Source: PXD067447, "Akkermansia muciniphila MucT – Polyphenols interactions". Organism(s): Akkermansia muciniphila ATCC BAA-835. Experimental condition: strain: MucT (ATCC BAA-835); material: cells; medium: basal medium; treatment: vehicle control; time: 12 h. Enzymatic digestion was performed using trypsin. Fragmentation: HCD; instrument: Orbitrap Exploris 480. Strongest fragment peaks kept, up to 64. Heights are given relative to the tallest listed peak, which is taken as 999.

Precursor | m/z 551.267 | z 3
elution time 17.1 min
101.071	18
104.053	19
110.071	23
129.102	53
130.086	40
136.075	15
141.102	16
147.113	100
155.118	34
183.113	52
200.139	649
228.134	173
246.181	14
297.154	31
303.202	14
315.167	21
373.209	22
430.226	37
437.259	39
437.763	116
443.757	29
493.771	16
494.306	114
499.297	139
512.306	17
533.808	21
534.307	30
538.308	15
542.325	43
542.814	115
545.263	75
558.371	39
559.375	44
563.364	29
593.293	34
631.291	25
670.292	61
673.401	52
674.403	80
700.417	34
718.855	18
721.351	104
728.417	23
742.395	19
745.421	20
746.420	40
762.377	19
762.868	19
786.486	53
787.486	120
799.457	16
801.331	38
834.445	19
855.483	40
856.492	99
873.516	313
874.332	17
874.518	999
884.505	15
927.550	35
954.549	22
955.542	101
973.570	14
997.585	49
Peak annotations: {"147.11": "y1 +K", "373.21": "y3 +PE", "430.23": "y4 +G", "593.29": "y5 +Y", "297.15": "y5(2+)", "721.35": "y7 +GA", "834.45": "y8 +L", "718.86": "y13(2+)", "762.38": "y14(2+) +S", "129.10": "y1-H2O", "130.09": "y1-NH3", "670.29": "b6-NH3", "801.33": "b7-NH3", "631.29": "b12-H2O(2+)", "101.07": "a1", "545.26": "precursor-H2O(3+)", "104.05": "M immonium", "136.08": "Y immonium"}
Candidate: QSSNRNMLGAYGPEK
Conf.: strong
Theoretical neutral mass: 1650.7784 Da
Matched intensity: 15%
Bond coverage: 8 of 14
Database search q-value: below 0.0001
Protein match: Serine/threonine protein kinase (Amuc_0196, B2UM91)
Organism: Akkermansia muciniphila
Observed mass: 1650.779 Da
Another precursor seems to contribute: NISIDRVGVK (2+), giving b2 228.13, y2 246.18, y3 303.20, b3 315.17, y5 558.37, y6 673.40, y7 786.49, y8 873.52